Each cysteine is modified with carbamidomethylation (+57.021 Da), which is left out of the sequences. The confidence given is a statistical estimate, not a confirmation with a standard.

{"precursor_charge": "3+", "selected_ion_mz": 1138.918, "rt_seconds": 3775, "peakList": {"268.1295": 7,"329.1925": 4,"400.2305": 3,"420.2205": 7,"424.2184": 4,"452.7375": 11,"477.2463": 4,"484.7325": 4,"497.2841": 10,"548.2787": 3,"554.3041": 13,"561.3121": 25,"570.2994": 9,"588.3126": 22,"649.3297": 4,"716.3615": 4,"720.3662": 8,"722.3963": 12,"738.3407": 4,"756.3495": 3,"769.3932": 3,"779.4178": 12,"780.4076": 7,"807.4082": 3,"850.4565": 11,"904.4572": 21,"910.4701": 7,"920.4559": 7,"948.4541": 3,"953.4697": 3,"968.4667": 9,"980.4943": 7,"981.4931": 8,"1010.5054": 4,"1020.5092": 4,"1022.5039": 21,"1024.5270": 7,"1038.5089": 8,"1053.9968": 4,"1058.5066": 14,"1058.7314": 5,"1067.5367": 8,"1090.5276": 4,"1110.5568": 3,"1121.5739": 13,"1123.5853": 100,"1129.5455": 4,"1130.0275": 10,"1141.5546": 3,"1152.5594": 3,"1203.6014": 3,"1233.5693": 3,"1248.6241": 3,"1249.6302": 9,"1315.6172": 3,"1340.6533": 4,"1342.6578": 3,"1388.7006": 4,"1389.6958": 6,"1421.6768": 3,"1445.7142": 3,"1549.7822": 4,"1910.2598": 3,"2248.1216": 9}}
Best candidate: VGPAGPIGSAGPPGFPGAPGPKGEIGAVGN(+0.98)AGPAGPAGPR - strong
PTMs: deamidation on N30 | Monoisotopic mass: 3413.7480 Da | Source protein: Collagen alpha-2(I) chain (COL1A2, P08123)
Fragment ions: y3 at 329.1925, y4 at 400.2305, int(PGAPGP) at 477.2463, y5 at 497.2841, y6 at 554.3041, y8 at 722.3963, y9 at 779.4178, y10 at 850.4565, y11-NH3 at 948.4541, y12 at 1022.5039, y13 at 1121.5739, y15 at 1249.6302

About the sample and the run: Biological source: Homo sapiens. Recorded for this sample: material: lung tissue; clinical group: adjacent non-malignant lung tissue; method: nanoLC-MS/MS, Q Exactive Plus, data-dependent, label-free. Fragment ions were generated by HCD.